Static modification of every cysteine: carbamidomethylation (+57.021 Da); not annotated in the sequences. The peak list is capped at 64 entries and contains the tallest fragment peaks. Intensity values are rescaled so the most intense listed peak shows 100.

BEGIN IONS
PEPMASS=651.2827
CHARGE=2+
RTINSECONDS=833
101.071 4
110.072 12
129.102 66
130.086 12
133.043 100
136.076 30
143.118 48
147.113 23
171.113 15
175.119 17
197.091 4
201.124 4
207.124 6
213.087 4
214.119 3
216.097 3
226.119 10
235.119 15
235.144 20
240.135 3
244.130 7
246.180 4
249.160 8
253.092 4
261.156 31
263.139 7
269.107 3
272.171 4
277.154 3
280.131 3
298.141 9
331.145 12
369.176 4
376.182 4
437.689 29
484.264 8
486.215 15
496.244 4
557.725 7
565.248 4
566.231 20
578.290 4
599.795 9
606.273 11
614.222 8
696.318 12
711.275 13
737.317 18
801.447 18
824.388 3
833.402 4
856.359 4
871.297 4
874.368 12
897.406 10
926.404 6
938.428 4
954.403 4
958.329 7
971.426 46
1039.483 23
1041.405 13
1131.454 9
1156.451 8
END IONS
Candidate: GICPHMTEDNK
Confidence: very high
Mods: only the fixed ones
Elemental formula: C52H84N16O19S2
Theoretical neutral mass: 1300.5540 Da
Matched intensity: 65%
Bonds covered: 8 of 10
From protein: Protein disulfide-isomerase A3 (PDIA3, P30101)
Species: Homo sapiens
Residues the ladder does not order: G1-I2, T7-E8
Identified fragments:
- imm(C(cam)), 133.043
- y1-H2O, 129.102
- a2, 143.118
- y8, 971.426
- y2, 261.156
- y7 2+, 437.689
- y1, 147.113
- y9 2+, 566.231
- y6, 737.317
- internal PH, 235.119
- y8 2+, 486.215
- b2, 171.113
- b9, 1041.405
- internal PHMTED, 711.275
- b3, 331.145
- y7, 874.368
- y1-NH3, 130.086
- imm(H), 110.072
- y5, 606.273
- y9, 1131.454
- y2-NH3, 244.130
- internal PH-CO, 207.124
- y3, 376.182
- y8-NH3, 954.403
- y7-H2O, 856.359
- internal HM, 269.107

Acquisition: Sample species: Homo sapiens. Sample conditions: run type: fraction series; strain: Hep3B; material: cells; health: hepatocellular carcinoma; method: Q Exactive, data-dependent LC-MS/MS; fraction: fraction 19. The fragments were produced by HCD.